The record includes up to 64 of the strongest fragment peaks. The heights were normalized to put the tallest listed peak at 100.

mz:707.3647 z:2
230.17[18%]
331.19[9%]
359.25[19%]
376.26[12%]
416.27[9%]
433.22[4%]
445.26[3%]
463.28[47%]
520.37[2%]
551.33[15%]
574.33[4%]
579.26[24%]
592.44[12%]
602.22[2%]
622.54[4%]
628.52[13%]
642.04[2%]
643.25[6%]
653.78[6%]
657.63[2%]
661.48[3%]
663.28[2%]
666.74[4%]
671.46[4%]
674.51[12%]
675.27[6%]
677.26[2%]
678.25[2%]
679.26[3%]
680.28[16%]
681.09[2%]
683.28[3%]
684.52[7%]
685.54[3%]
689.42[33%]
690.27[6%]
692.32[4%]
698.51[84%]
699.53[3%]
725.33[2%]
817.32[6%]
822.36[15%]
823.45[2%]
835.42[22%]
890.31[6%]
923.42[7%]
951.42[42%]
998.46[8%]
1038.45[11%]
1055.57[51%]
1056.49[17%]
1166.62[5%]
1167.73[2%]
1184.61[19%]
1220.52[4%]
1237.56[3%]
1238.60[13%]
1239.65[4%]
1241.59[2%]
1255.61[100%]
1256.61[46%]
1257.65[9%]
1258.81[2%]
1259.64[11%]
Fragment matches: 331.19 is a1+; 359.25 is b1+; 376.26 is y1+; 416.27 is b2+; 445.26 is y2-H2O+; 463.28 is y2+; 551.33 is a3+; 574.33 is y3-H2O+; 579.26 is b3+; 592.44 is y3+; 698.51 is p-H2O++; 817.32 is y5-H2O+; 822.36 is b5+; 823.45 is b5+ iso1; 835.42 is y5+; 923.42 is a6+; 951.42 is b6+; 998.46 is y6+; 1038.45 is b7+; 1055.57 is y7+; 1056.49 is y7+ iso1
Sequence: [TMT6plex]-EGYENESK[TMT6plex] [confident]
Modifications: a TMT 6/10/11-plex tag on the N-terminus and a TMT 6/10/11-plex tag on K8
Chemical formula: C55[13C]8H98N12[15N]2O22
Error: -2.9 ppm
Bond coverage: 6 of 7
Order not fixed by the main ion series: E4-N5

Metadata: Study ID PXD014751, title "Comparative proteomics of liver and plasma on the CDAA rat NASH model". The sample was sourced from Rattus norvegicus. Recorded for this sample: strain: Han Wistar (RjHan:WI); time: 12 weeks on diet; diet: CDAA and CSAA animals mixed in one TMT plex. Digestion of the proteins employed trypsin. Data were collected with CID fragmentation on Orbitrap Fusion Lumos. Fragment m/z values are accurate only to about 0.5.